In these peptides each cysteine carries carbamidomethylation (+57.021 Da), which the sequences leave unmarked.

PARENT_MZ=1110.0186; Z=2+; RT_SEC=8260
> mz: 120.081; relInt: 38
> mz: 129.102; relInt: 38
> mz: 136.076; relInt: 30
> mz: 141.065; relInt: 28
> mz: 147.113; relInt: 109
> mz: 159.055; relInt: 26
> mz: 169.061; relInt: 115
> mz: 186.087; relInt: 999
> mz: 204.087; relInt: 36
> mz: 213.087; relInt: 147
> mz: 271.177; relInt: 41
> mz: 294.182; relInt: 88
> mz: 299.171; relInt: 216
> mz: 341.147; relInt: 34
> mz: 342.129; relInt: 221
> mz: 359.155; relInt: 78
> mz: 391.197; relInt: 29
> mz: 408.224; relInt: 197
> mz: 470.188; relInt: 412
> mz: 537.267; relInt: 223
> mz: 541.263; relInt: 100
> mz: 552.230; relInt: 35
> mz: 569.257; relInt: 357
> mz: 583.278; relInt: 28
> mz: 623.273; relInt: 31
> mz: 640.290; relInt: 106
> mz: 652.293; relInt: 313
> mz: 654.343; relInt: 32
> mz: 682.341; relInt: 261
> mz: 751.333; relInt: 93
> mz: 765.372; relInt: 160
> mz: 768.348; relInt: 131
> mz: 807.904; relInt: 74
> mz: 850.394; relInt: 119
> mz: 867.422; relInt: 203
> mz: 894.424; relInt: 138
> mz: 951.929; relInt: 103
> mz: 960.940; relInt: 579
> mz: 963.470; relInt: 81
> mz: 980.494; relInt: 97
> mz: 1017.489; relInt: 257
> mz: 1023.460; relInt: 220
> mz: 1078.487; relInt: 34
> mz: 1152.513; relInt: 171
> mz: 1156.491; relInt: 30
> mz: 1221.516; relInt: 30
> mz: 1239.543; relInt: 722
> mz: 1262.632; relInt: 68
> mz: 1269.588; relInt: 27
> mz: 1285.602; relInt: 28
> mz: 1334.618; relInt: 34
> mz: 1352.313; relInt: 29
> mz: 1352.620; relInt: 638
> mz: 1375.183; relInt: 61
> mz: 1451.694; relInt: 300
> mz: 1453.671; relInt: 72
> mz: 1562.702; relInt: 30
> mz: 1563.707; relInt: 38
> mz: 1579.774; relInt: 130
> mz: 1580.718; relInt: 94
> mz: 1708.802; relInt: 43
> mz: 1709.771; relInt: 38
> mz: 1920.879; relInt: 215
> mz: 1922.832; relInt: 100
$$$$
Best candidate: ANLPDEQVLSEEEIDENFK
Conf.: 99%
Modifications: none
Elemental formula: C95H147N23O38
Calculated mass: 2218.0277 Da
Source protein: Calpain-1 catalytic subunit (CAPN1, P07384)
Location: 530-548
Precursor neutral mass: 2218.023 Da
Residues the ladder does not order: A1-N2, P4-D5
Interpreted peaks:
186.087,b_2
1239.543,y_10
1352.620,y_11
960.940,y_16^2
470.188,internal-PDEQ
569.257,internal-PDEQV
652.293,y_5
1451.694,y_12
682.341,internal-PDEQVL
1017.489,y_17^2
537.267,y_4
342.129,internal-PDE
1023.460,y_8
299.171,b_3
1920.879,y_16
867.422,b_8
408.224,y_3
1152.513,y_9
765.372,y_6
213.087,internal-PD
894.424,y_7
768.348,b_7
1579.774,y_13
850.394,b_8-17
169.061,b_2-17
147.113,y_1
640.290,b_6
951.929,y_16-18^2
980.494,b_9
751.333,b_7-17
294.182,y_2
963.470,b_9-17
1708.802,y_14
271.177,a_3
1563.707,y_13-17 iso1
120.081,immonium F
129.102,y_1-18
1334.618,y_11-18
623.273,b_6-17
1562.702,y_13-17
1221.516,y_10-18
391.197,y_3-17

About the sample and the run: The sample under study is from Homo sapiens. Fragmentation used: HCD.